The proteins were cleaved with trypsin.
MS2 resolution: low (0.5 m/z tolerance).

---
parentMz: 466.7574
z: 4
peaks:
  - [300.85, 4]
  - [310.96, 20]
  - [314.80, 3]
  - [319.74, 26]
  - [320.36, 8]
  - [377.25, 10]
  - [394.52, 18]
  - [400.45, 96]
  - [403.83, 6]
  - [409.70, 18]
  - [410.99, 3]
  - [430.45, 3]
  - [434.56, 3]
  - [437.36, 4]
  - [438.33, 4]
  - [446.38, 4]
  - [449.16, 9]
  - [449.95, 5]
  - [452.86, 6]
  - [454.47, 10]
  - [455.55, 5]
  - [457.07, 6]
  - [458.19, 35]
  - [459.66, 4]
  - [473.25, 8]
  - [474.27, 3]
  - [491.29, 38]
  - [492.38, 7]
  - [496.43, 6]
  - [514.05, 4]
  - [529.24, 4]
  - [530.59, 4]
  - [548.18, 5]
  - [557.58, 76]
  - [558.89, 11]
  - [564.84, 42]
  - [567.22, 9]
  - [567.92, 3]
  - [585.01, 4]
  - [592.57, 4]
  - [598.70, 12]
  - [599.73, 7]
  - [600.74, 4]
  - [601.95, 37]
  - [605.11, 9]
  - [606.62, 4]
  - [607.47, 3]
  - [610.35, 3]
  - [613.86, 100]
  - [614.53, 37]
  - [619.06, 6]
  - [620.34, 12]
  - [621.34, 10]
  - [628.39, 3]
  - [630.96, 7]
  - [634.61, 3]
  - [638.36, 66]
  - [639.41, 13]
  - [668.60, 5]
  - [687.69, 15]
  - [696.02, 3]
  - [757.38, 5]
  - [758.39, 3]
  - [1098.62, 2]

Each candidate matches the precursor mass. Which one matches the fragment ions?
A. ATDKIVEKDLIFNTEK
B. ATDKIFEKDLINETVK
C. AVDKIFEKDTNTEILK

A; ATDKIVEKDLIFNTEK.

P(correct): 99%
Peak annotations: y5++ at 319.74 | y3 at 377.25 | b11+++ at 409.70 | y4-H2O at 473.25 | y4 at 491.29 | y4 isotope at 492.38 | b5 at 529.24 | b10++ at 557.58 | y14-H2O+++ at 558.89 | y14+++ at 564.84 | y15+++ at 598.70 | b11-H2O++ at 605.11 | b11++ at 613.86 | y10++ at 619.06 | y5-H2O at 620.34 | b6 at 628.39 | y5 at 638.36 | y5 isotope at 639.41 | y11++ at 668.60 | b12++ at 687.69 | b7 at 757.38 | b7 isotope at 758.39